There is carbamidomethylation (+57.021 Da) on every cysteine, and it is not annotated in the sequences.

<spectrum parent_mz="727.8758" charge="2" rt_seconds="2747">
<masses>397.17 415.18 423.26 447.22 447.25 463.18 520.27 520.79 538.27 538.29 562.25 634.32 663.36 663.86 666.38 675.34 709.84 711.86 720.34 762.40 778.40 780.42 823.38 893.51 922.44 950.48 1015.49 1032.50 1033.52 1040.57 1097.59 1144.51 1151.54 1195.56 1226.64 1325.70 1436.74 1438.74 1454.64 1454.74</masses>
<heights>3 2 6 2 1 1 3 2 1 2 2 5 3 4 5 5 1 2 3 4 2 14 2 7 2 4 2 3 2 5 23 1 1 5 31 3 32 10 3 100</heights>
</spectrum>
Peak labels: 1454.74 p, 1226.64 y10, 1097.59 y9, 780.42 y6, 893.51 y7, 423.26 y3, 666.38 y5, 675.34 b6, 1040.57 y8, 1195.56 b10, 762.40 y6-H2O, 663.86 y11++ isotope, 1032.50 b9, 663.36 y11++, 520.27 y4-H2O, 1325.70 y11, 397.17 b4-H2O, 1015.49 b9-NH3, 562.25 b5, 447.22 internal EGFI, 520.79 y8++, 415.18 b4, 538.29 y4, 447.25 y7++
Proposed sequence: EVEGFINKDYIK
ID confidence: 0.99
PTMs: none | Molecular formula: C67H103N15O21 | Monoisotopic mass: 1453.7453 Da | Error: -5.7 ppm | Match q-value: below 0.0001 | Source protein: Serpin domain-containing protein (A0A8C9YKK6) | Protein positions: 274-285 | Neutral mass: 1453.737 Da | Order not fixed by the main ion series: I11-K12

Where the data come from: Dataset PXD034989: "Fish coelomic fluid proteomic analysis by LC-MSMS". Enzyme used for proteolysis: trypsin. Data acquired on timsTOF Pro.